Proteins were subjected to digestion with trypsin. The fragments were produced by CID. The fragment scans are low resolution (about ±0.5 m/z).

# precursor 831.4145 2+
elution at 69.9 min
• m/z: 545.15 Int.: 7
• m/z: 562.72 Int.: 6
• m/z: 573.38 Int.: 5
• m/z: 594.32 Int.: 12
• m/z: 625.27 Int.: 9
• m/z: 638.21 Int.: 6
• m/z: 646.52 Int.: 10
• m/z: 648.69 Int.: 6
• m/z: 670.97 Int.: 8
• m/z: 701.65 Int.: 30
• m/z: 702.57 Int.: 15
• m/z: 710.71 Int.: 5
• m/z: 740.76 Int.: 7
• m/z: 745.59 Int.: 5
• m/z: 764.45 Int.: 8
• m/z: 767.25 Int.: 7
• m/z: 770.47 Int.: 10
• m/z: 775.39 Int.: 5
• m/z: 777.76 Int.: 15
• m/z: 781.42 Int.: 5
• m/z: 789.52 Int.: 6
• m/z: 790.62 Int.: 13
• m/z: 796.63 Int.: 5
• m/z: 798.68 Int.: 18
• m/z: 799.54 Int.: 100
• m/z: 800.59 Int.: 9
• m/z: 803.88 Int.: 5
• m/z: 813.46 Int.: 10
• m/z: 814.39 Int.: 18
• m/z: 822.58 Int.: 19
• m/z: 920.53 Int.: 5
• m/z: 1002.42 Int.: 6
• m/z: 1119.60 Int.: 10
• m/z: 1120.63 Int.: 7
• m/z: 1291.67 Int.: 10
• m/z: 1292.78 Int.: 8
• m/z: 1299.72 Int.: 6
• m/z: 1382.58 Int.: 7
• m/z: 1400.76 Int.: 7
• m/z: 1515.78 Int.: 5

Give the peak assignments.
m/z 822.58: prec-H2O++
m/z 770.47: y6
m/z 1119.60: y9
m/z 646.52: y11++
m/z 1291.67: y11
m/z 1292.78: y11 isotope
m/z 1400.76: b12
m/z 1120.63: y9 isotope
m/z 1382.58: b12-H2O
m/z 1299.72: b11
m/z 1515.78: b13
m/z 710.71: y12++

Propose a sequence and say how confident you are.
IEQGDHVIM(+15.99)FLTDK
ID confidence: 99%

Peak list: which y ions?
y6, y9, y11 and y12.